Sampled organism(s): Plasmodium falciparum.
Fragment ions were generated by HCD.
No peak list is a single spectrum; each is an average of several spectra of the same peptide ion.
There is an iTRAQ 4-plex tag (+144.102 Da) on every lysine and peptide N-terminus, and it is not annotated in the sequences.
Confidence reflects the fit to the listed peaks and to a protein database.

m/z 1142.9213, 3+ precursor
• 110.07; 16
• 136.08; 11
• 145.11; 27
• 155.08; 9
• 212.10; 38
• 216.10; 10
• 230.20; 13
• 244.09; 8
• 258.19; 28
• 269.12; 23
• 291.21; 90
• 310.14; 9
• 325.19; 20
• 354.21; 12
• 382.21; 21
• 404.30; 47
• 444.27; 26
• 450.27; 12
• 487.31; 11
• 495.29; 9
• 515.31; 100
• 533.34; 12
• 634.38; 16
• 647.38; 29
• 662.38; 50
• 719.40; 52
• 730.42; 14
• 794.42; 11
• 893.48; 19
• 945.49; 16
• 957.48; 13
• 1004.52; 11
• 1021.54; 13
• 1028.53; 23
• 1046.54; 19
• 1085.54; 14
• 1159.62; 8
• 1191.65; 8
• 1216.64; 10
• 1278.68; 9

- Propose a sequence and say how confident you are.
  1. IWAFGPETIGPNLLTDNTSGIQYM[Oxidation]NEIK (0.99)

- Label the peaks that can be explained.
  136.08 -> immonium Y; 145.11 -> intact tag; 155.08 -> int GP; 212.10 -> int PN; 216.10 -> int NT; 230.20 -> a1; 244.09 -> int NE; 258.19 -> b1; 269.12 -> int GPN; 291.21 -> y1; 325.19 -> int PNL; 382.21 -> int IGPN; 404.30 -> y2; 444.27 -> b2; 487.31 -> a3; 515.31 -> b3; 533.34 -> y3; 634.38 -> a4; 647.38 -> y4; 662.38 -> b4; 719.40 -> b5; 730.42 -> y5-64; 794.42 -> y5; 893.48 -> y6-64; 945.49 -> b7; 957.48 -> y6; 1021.54 -> y7-64; 1028.53 -> b8-18; 1046.54 -> b8; 1085.54 -> y7; 1159.62 -> b9; 1191.65 -> y9-64; 1216.64 -> b10; 1278.68 -> y10-64

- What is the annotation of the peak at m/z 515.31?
  Ion: b3. m/z: 515.31. Corresponds to the first 3 residues (IWA), charge 1+.

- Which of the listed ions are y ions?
  y1, y2, y3, y4, y5, y6 and y7.